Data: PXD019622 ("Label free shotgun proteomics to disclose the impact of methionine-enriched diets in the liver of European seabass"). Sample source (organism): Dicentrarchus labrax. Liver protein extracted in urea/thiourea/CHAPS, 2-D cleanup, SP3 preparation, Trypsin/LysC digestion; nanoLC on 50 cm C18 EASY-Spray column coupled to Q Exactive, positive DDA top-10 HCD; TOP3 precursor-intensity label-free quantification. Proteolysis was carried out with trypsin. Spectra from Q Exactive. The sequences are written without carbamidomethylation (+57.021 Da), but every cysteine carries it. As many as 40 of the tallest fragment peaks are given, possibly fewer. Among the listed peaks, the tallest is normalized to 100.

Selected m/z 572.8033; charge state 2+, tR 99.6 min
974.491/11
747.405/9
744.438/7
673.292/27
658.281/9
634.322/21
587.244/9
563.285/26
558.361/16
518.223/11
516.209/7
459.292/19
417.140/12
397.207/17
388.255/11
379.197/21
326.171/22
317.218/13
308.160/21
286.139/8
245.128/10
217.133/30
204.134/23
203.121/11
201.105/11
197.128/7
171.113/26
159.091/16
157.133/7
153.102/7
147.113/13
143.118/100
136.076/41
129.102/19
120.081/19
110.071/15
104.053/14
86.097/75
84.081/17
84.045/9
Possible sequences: {"AVDDWVAAIGK": "very high, 99%"}
Calculated monoisotopic mass: 1143.5924 Da; Cleavages seen: 9 of 10; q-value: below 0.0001; Protein: Prostaglandin E synthase 2 (ptgesl, A0A8P4KF70); Residues: 312-322; Measured neutral mass: 1143.592 Da; Residues whose order the peaks leave open: A1-V2
Fragment matches: [(84.081, "imm. K-NH3"), (86.097, "imm. L/I"), (129.102, "y1-H2O"), (143.118, "a2"), (147.113, "y1"), (153.102, "b2-H2O"), (159.091, "imm. W"), (171.113, "b2"), (204.134, "y2"), (286.139, "b3"), (317.218, "y3"), (388.255, "y4"), (417.140, "int(DDW)"), (459.292, "y5"), (516.209, "int(VDDW)"), (558.361, "y6"), (587.244, "b5"), (744.438, "y7"), (974.491, "y9")]